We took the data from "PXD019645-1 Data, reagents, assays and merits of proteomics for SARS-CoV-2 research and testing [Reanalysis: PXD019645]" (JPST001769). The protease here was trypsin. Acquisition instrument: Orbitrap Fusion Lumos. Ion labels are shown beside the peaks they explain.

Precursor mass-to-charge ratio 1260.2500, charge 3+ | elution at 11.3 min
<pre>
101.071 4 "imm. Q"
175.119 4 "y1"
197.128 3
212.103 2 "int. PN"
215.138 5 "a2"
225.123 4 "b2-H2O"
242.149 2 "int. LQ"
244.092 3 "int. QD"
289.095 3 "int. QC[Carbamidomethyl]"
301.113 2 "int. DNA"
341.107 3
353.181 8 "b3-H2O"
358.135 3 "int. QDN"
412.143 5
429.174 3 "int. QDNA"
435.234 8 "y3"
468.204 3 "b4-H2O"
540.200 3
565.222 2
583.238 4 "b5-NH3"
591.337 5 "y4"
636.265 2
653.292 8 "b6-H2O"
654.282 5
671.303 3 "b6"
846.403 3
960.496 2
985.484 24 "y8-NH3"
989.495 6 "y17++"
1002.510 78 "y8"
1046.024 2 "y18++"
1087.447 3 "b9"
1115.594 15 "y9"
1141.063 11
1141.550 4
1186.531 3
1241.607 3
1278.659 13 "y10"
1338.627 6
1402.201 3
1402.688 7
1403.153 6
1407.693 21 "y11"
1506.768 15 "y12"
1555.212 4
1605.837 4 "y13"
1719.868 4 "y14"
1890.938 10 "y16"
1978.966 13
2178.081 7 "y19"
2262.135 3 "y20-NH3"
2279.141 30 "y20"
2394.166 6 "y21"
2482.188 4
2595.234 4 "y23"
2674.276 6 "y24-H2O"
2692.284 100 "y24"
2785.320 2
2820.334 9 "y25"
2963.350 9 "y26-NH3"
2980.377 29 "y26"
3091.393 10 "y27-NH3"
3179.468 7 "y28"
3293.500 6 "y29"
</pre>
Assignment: ELQDNAQC[Carbamidomethyl]QPNSDTSLSGNNVVEYIPNAERPYR [99%]
Modified residues: carbamidomethylation on C8
Precursor error: -0.2 ppm
Residues the ladder does not order: E1-D4, N11-S12, G18-N19, P26-E29, P31-Y32